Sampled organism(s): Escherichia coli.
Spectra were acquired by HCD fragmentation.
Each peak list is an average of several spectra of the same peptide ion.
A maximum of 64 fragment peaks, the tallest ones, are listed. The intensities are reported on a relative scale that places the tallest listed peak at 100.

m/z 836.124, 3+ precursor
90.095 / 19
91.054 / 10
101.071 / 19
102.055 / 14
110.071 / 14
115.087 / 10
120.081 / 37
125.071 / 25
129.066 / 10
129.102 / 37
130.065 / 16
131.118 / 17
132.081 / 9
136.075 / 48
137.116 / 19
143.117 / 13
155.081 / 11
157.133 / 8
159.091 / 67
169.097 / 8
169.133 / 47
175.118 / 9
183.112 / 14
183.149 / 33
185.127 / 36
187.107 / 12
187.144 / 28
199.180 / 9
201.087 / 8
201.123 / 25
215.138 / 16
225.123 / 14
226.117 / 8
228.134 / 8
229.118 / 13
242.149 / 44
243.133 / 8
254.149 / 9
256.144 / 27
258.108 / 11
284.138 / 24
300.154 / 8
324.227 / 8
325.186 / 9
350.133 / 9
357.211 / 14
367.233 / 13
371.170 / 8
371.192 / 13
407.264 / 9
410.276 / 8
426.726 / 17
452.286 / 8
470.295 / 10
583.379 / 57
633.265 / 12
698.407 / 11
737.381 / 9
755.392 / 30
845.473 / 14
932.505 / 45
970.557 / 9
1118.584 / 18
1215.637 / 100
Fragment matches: y1 +R(+10) = 185.127; y3 +AT = 357.211; y4 +I = 470.295; y5 +L = 583.379; y6 +D = 698.407; y7 +F = 845.473; y8 +S = 932.505; y9 +W = 1118.584; y10 +P = 1215.637; b2 +LQ = 242.149; b3 +E = 371.192; b7 = 755.392; y4-H2O = 452.286; b2-NH3 = 225.123; b7-H2O = 737.381; int(GA) = 129.066; int(DL-CO) = 201.123; int(GAV) = 228.134; int(DL) = 229.118; int(PW-CO) = 256.144; int(QE) = 258.108; int(PW) = 284.138; int(GAVP) = 325.186; int(SFD) = 350.133; int(PVLG) = 367.233; int(PWS) = 371.170; int(PLPV) = 407.264; int(PWSFD) = 633.265; immonium Q = 101.071; immonium E = 102.055; immonium F = 120.081; immonium W = 159.091
Peptide call: LQESSPLPVLGAVPWSFDLIATR(+10)
Confidence: near certain
Elemental formula: C110[13C]6H182N24[15N]4O33
Theoretical neutral mass: 2505.3507 Da
Backbone bonds with an ion: 12 of 22
Species: Escherichia coli
Order not fixed by the main ion series: L1-Q2, S4-L7, P8-V13, A21-T22